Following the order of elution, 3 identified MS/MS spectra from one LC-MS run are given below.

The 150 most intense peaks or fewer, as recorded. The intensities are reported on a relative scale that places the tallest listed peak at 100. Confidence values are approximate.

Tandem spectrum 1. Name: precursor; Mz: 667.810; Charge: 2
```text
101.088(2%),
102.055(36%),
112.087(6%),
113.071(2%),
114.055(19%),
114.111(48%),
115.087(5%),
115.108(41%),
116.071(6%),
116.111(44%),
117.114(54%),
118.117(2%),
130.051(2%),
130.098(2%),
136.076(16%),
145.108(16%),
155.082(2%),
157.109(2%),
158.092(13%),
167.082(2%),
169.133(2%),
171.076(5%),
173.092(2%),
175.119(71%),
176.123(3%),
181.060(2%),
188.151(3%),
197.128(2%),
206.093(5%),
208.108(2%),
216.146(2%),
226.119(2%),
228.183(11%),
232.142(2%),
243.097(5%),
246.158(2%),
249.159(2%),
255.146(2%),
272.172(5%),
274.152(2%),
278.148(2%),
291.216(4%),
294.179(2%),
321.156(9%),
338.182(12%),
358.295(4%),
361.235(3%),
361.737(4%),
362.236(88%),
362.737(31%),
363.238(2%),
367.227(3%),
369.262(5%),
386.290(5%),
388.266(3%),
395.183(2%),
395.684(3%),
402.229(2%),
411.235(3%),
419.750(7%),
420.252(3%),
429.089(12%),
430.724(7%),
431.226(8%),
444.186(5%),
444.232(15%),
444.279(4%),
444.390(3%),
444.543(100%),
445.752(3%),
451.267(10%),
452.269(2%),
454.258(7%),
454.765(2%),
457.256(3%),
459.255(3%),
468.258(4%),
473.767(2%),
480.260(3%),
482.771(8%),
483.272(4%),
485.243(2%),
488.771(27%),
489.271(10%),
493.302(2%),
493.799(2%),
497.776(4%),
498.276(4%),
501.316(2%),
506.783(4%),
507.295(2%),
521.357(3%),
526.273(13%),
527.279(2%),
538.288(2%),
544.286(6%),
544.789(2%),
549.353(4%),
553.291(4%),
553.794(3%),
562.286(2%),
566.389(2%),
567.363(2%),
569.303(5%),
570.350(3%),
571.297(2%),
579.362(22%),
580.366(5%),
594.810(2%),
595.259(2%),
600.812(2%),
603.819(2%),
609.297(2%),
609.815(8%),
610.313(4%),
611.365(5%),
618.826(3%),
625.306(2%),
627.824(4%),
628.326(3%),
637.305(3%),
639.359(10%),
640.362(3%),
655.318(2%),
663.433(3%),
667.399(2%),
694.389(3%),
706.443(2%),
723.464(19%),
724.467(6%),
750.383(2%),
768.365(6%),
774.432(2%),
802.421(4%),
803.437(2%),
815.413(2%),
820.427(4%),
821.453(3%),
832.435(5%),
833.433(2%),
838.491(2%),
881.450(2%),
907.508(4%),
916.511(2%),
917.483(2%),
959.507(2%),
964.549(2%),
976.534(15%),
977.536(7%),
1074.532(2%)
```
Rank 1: [Acetyl]-AESS[Phospho]DK[iTRAQ4plex]LYR
Confidence: very strong
Cleavages seen: 6 of 8; Species: Homo sapiens
Labelled peaks: y1 175.12 | y2 338.18 | y3 451.27 | y4 723.46 | y4++ 362.24 | y5 838.49 | y5++ 419.75 | b2 243.10 | y1-H2O 157.11 | y1-NH3 158.09 | y2-NH3 321.16 | y4-NH3 706.44 | y5-NH3++ 411.24 | y6-H3PO4 907.51 | y6-H3PO4++ 454.26 | y7-H3PO4++ 497.78 | p-H3PO4++ 618.83 | internal-DK[iTRAQ4plex]L 501.32 | internal-K[iTRAQ4plex]LY 549.35 | imm. E 102.06 | imm. R-NH3 112.09 | imm. Y 136.08 | cleaved tag 145.11 | tag reporter 114.11 | tag reporter 115.11 | tag reporter 116.11 | tag reporter 117.11 | tag reporter 13C 118.12 | y1 13C 176.12 | y4++ 13C 362.74 | y4++ 13C2 363.24 | y5++ 13C 420.25 | y3 13C 452.27 | y6-H3PO4++ 13C 454.77 | y7-H3PO4++ 13C 498.28 | y4 13C 724.47

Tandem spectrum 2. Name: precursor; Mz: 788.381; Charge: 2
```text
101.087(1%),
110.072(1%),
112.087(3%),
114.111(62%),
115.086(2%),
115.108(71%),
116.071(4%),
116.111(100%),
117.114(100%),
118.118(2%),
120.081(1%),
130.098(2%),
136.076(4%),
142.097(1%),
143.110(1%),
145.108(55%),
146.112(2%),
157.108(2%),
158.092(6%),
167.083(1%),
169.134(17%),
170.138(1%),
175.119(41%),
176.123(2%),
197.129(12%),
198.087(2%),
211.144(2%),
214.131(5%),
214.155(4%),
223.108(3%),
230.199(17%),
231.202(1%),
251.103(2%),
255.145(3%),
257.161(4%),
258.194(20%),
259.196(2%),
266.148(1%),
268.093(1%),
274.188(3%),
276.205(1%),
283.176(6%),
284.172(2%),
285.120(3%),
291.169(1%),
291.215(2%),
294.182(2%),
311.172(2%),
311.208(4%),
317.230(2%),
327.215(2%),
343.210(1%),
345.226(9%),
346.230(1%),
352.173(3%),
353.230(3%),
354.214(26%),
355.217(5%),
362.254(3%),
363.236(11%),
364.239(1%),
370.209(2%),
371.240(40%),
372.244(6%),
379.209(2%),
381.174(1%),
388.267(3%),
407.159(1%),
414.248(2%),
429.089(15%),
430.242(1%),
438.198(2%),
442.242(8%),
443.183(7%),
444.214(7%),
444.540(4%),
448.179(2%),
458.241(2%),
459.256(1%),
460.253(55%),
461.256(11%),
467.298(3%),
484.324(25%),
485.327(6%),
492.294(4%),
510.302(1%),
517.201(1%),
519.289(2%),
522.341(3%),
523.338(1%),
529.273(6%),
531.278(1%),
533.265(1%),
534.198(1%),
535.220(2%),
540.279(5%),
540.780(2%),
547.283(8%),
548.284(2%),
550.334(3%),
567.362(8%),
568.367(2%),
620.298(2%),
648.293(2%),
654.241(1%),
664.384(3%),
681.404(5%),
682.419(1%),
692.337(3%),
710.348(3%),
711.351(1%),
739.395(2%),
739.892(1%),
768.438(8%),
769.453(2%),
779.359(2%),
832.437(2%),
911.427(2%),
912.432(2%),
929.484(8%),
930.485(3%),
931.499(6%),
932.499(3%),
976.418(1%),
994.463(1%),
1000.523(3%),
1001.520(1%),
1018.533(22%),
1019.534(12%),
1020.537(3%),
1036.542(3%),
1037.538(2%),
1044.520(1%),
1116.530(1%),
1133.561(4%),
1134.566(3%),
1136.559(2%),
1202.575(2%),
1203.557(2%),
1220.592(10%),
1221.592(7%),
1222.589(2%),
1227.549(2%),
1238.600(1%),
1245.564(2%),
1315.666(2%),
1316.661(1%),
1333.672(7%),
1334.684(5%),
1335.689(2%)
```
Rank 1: [iTRAQ4plex]-LSDSYSNT[Phospho]LPVR
Confidence: very strong
Cleavages seen: 10 of 11; Species: Homo sapiens
Labelled peaks: y1 175.12 | y2 274.19 | y3 371.24 | y4 484.32 | b1 258.19 | b2 345.23 | b3 460.25 | b4 547.28 | b5 710.35 | b7 911.43 | y1-H2O 157.11 | y1-NH3 158.09 | y2-NH3 257.16 | y3-H2O 353.23 | y3-NH3 354.21 | y4-NH3 467.30 | y5-H3PO4 567.36 | y6-H3PO4 681.40 | y7-H3PO4 768.44 | y8-H3PO4 931.50 | y9-H3PO4 1018.53 | y10-H3PO4 1133.56 | y11-H3PO4 1220.59 | b2-H2O 327.22 | b3-H2O 442.24 | b4-H2O 529.27 | b5-H2O 692.34 | b8-H3PO4 994.46 | a1 230.20 | a2 317.23 | a4 519.29 | p-H3PO4++ 739.40 | internal-PV-CO 169.13 | internal-PV 197.13 | internal-LP 211.14 | internal-SY-CO 223.11 | internal-SY 251.10 | imm. R-NH3 112.09 | imm. Y 136.08 | cleaved tag 145.11 | tag reporter 114.11 | tag reporter 115.11 | tag reporter 116.11 | tag reporter 117.11 | tag reporter 13C 118.12 | cleaved tag 13C 146.11 | internal-PV-CO 13C 170.14 | y1 13C 176.12 | a1 13C 231.20 | b1 13C 259.20 | b2 13C 346.23 | y3-NH3 13C 355.22 | y3 13C 372.24 | b3 13C 461.26 | y4 13C 485.33 | b4 13C 548.28 | y5-H3PO4 13C 568.37 | y6-H3PO4 13C 682.42 | b5 13C 711.35 | p-H3PO4++ 13C 739.89 | y7-H3PO4 13C 769.45 | b7 13C 912.43 | y8-H3PO4 13C 932.50 | y9-H3PO4 13C 1019.53 | y9-H3PO4 13C2 1020.54 | y10-H3PO4 13C 1134.57 | y11-H3PO4 13C 1221.59 | y11-H3PO4 13C2 1222.59

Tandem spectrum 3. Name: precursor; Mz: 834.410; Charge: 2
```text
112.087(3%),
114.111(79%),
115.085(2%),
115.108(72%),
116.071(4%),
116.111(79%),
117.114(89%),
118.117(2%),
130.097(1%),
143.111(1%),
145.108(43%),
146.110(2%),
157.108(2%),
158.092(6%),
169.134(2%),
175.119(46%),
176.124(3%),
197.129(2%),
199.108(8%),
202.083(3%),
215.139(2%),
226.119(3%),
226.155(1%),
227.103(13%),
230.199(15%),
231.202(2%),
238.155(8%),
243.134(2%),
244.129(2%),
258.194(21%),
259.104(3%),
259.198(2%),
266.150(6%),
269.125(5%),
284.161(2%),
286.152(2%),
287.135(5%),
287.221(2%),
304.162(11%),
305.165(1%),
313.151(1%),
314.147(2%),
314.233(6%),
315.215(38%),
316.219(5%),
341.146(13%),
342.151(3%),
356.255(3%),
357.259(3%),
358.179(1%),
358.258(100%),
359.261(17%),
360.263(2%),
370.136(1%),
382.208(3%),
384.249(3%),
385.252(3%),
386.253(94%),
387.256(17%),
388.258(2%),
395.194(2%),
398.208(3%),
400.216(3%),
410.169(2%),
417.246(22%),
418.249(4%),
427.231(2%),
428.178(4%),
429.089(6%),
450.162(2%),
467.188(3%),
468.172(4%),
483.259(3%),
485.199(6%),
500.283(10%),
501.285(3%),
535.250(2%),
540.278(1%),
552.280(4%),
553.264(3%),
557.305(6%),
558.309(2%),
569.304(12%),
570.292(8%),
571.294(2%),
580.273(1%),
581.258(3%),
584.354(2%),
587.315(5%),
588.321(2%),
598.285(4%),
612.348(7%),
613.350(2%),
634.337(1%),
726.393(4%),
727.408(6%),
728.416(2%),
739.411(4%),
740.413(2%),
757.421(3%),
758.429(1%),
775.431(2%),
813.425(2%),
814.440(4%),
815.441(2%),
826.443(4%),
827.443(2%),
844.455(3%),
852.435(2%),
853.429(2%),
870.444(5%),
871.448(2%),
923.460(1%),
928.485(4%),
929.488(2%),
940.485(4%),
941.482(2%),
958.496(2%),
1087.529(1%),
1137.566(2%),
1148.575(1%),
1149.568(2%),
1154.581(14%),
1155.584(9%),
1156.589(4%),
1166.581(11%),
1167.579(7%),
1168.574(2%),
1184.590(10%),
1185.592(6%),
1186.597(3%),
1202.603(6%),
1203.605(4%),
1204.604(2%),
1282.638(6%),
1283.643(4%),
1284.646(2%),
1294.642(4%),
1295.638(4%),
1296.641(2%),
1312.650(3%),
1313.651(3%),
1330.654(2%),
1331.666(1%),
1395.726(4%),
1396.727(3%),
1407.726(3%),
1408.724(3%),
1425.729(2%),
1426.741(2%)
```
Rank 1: [iTRAQ4plex]-LGAPENSGIST[Phospho]LER
Confidence: strong
Alternatives: [iTRAQ4plex]-LGAPENSGIS[Phospho]TLER (very weak)
Same sequence; the site is what is uncertain.
Cleavages seen: 10 of 13; Species: Homo sapiens
Labelled peaks (top candidate): y1 175.12 | y2 304.16 | y3 417.25 | b1 258.19 | b2 315.22 | b3 386.25 | b5 612.35 | b6 726.39 | b7 813.43 | b8 870.44 | y1-H2O 157.11 | y1-NH3 158.09 | y2-H2O 286.15 | y2-NH3 287.14 | y3-NH3 400.22 | y4-H3PO4 500.28 | y5-H3PO4 587.32 | y7-H3PO4 757.42 | y8-H3PO4 844.46 | y9-H3PO4 958.50 | y10-H3PO4 1087.53 | y11-H3PO4 1184.59 | y13-H3PO4 1312.65 | b8-H2O 852.44 | b13-H3PO4 1395.73 | a1 230.20 | a2 287.22 | a3 358.26 | a5 584.35 | internal-PE-CO 199.11 | internal-NS 202.08 | internal-LE-CO 215.14 | internal-GAP 226.12 | internal-PE 227.10 | internal-LE 243.13 | internal-NSG 259.10 | internal-PEN 341.15 | internal-PENS 428.18 | internal-PENSG 485.20 | internal-PENSGI 598.29 | imm. R-NH3 112.09 | cleaved tag 145.11 | tag reporter 114.11 | tag reporter 115.11 | tag reporter 116.11 | tag reporter 117.11 | tag reporter 13C 118.12 | cleaved tag 13C 146.11 | y1 13C 176.12 | a1 13C 231.20 | b1 13C 259.20 | y2 13C 305.17 | b2 13C 316.22 | internal-PEN 13C 342.15 | a3 13C 359.26 | a3 13C2 360.26 | b3 13C 387.26 | b3 13C2 388.26 | y3 13C 418.25 | y4-H3PO4 13C 501.29 | y5-H3PO4 13C 588.32 | b5 13C 613.35 | y7-H3PO4 13C 758.43 | b8-H2O 13C 853.43 | b8 13C 871.45 | y11-H3PO4 13C 1185.59 | y11-H3PO4 13C2 1186.60 | y13-H3PO4 13C 1313.65 | b13-H3PO4 13C 1396.73

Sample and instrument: Species: Homo sapiens. Recorded for this sample: strain: HCT116; material: cells; extract: IMAC phosphopeptide enrichment; itraq mix: metastatic clone (116, 117) and non-metastatic parent clone (114, 115). Proteolysis was carried out with trypsin. Analysis was carried out on LTQ Orbitrap Velos.